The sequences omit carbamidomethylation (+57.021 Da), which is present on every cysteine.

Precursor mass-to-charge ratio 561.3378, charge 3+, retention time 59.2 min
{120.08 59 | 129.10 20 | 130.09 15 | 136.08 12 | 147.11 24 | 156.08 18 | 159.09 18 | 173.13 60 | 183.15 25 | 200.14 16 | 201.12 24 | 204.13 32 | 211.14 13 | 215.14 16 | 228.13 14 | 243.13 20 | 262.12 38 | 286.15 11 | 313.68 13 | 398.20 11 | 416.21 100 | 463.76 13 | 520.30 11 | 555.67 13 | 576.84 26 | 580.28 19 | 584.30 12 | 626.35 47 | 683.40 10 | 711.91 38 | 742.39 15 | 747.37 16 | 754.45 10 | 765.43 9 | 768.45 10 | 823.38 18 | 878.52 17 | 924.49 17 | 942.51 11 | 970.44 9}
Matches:
* RREEILELLVNGLK, probability 99%
Calculated mass: 1680.9887 Da
Bond coverage: 7 of 13
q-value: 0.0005
Protein match: glutamine--fructose-6-phosphate transaminase (isomerizing) (PSYICH_LOCUS6960, A0A9P0CR96)
Residues whose order the peaks leave open: R1-E4, I5-E7, V10-N11
Fragment matches:
711.91,b12++
576.84,b9++
147.11,y1+
129.10,y1-H2O+
130.09,y1-NH3+
463.76,b7++
555.67,prec-NH3+++
520.30,b8++
286.15,b4++
768.45,b13++
754.45,y13-H2O++
683.40,b11++

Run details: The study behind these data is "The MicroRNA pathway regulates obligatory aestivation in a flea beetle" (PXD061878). The sample under study is from Psylliodes chrysocephalus. Conditions of this sample: material: whole body, adult females (pool of 4). Digestion of the proteins employed trypsin. The fragmentation method was HCD, and the measurements were made on Q Exactive.